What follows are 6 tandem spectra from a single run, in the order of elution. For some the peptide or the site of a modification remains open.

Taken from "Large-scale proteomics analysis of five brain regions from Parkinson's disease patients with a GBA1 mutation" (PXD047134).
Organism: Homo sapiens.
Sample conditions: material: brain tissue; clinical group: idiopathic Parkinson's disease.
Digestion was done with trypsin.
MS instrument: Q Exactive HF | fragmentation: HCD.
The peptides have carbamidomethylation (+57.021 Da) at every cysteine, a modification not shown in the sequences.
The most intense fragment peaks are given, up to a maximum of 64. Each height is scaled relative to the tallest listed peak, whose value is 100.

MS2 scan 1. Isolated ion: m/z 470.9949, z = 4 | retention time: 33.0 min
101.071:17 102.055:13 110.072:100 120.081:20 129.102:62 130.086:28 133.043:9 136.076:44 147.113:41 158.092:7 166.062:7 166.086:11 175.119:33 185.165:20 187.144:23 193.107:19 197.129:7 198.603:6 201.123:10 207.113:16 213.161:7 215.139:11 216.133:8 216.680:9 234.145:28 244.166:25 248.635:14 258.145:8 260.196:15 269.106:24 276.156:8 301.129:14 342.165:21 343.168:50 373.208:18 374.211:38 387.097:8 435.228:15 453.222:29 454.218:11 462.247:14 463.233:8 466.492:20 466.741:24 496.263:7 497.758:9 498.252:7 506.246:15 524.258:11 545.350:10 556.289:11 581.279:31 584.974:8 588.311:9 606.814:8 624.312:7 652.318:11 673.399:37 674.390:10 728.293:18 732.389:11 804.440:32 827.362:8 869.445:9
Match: QGGR(me)GAGATLEHQQEISK, very low
Annotated peaks:
* 147.11 = y1
* 234.15 = y2
* 732.39 = y6
* 869.45 = y7
* 435.23 = y7(2+)
* 556.29 = y9(2+)
* 606.81 = y10(2+)
* 584.97 = y17(3+)
* 129.10 = y1-H2O
* 130.09 = y1-NH3
* 216.13 = y2-H2O
* 198.60 = b4-NH3(2+)
* 453.22 = b5-NH3
* 524.26 = b6-NH3
* 581.28 = b7-NH3
* 652.32 = b8-NH3
* 497.76 = b11-H2O(2+)
* 498.25 = b11-NH3(2+)
* 101.07 = a1
* 158.09 = a2
* 466.49 = parent-H2O(4+)
* 466.74 = parent-NH3(4+)
* 102.06 = E immonium
* 110.07 = H immonium

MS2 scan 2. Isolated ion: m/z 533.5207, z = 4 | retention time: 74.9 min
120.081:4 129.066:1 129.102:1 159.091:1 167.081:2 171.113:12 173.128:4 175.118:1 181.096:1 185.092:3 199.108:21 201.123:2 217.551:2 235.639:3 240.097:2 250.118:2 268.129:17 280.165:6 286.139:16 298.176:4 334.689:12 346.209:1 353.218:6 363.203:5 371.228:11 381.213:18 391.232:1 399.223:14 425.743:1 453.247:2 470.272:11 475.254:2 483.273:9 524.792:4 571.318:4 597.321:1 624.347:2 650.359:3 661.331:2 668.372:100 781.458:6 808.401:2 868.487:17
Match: unknown

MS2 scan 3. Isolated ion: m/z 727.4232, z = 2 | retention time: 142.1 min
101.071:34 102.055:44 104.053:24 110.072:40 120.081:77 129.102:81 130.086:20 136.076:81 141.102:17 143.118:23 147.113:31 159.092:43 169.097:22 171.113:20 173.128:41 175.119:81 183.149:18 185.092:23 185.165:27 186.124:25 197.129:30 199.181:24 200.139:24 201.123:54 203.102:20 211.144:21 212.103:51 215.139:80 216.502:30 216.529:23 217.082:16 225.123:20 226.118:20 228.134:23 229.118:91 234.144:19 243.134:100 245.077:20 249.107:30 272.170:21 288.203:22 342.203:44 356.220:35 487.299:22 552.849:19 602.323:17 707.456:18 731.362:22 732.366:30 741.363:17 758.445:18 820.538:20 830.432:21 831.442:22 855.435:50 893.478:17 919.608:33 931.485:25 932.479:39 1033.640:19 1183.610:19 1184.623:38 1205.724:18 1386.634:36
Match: RPLVLQLVNATTE, moderate
Annotated peaks:
* 249.11 = y2
* 707.46 = b6
* 820.54 = b7
* 919.61 = b8
* 1033.64 = b9
* 552.85 = b10(2+)
* 1205.72 = b11
* 101.07 = Q immonium
* 102.06 = E immonium

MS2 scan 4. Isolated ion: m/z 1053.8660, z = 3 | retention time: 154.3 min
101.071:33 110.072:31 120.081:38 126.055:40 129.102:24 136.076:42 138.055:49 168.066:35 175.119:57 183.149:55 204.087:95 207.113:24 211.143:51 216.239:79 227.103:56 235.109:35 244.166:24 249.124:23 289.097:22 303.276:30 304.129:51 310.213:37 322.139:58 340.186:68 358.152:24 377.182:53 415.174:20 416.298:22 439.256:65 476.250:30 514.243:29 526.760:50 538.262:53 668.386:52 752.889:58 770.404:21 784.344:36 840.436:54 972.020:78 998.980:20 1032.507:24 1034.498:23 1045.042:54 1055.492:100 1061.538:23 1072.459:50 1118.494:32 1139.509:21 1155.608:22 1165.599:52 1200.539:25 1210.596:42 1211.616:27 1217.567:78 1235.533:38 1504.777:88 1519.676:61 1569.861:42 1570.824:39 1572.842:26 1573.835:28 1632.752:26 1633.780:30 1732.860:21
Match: YASICQQN(-nh3)GIVPIVEPEILPDGDHDLKR, very low or YASICQQ(-nh3)NGIVPIVEPEILPDGDHDLKR, very low or YASICQ(-nh3)QNGIVPIVEPEILPDGDHDLKR, very low
These differ only in where the modification sits.
Annotated peaks (best match):
* 175.12 = y1
* 416.30 = y3
* 668.39 = y5
* 840.44 = y7
* 526.76 = y9(2+)
* 1165.60 = y10
* 1504.78 = y13
* 752.89 = y13(2+)
* 972.02 = y17(2+)
* 235.11 = b2
* 322.14 = b3
* 1118.49 = b10
* 1217.57 = b11
* 1034.50 = y9-H2O
* 304.13 = b3-H2O
* 1200.54 = b11-NH3
* 207.11 = a2
* 310.21 = internal-IVP
* 340.19 = internal-PEI
* 439.26 = internal-PIVE
* 101.07 = Q immonium
* 110.07 = H immonium
* 136.08 = Y immonium

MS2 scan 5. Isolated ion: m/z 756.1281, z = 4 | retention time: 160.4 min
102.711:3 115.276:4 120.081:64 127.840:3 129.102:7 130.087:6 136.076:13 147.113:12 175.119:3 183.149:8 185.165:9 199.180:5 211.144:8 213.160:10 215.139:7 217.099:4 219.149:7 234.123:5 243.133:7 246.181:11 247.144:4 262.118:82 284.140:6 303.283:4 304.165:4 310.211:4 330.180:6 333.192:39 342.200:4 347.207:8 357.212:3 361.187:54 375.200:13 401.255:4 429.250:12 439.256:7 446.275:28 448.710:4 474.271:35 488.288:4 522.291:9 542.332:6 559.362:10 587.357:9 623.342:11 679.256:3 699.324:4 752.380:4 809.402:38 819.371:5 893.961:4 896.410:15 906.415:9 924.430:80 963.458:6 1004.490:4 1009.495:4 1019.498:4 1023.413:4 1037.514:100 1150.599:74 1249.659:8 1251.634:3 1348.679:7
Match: YASICQQN(deam)GIVPIVEPEILPDGDHDLK, high
Mods: deamidation on N8; Intensity explained: 9%
Annotated peaks:
* 147.11 = y1
* 896.41 = y8
* 448.71 = y8(2+)
* 1009.50 = y9
* 1251.63 = y11
* 1348.68 = y12
* 893.96 = y16(2+)
* 1023.41 = b9
* 129.10 = y1-H2O
* 130.09 = y1-NH3
* 357.21 = y3-H2O
* 217.10 = b2-H2O
* 136.08 = Y immonium

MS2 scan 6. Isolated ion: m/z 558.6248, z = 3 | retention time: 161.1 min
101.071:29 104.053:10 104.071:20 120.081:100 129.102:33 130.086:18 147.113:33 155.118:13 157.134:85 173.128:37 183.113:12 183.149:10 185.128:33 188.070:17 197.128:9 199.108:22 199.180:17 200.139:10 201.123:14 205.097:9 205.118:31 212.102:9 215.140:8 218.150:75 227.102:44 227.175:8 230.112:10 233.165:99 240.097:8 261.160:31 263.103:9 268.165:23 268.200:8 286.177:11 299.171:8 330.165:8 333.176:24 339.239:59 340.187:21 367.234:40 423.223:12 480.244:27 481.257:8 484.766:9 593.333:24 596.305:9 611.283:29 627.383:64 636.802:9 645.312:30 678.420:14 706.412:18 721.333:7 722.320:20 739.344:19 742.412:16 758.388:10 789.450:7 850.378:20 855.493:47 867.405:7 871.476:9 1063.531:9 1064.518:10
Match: ALTVPE(-h2o)LTQQMFDAK, low or ALTVPELT(-h2o)QQMFDAK, very low
These differ only in where the modification sits.
Annotated peaks (best match):
* 147.11 = y1
* 218.15 = y2
* 333.18 = y3
* 480.24 = y4
* 611.28 = y5
* 739.34 = y6
* 867.41 = y7
* 645.31 = y11(2+)
* 185.13 = b2
* 286.18 = b3
* 593.33 = b6
* 706.41 = b7
* 129.10 = y1-H2O
* 130.09 = y1-NH3
* 200.14 = y2-H2O
* 201.12 = y2-NH3
* 721.33 = y6-H2O
* 722.32 = y6-NH3
* 850.38 = y7-NH3
* 1063.53 = y9-H2O
* 636.80 = y11-NH3(2+)
* 268.17 = b3-H2O
* 367.23 = b4-H2O
* 789.45 = b8-H2O
* 157.13 = a2
* 678.42 = a7
* 197.13 = internal-VP
* 212.10 = internal-TQ-H2O
* 215.14 = internal-LT
* 230.11 = internal-TQ
* 263.10 = internal-FD
* 423.22 = internal-PE(-h2o)LT
* 101.07 = Q immonium
* 104.05 = M immonium
* 120.08 = F immonium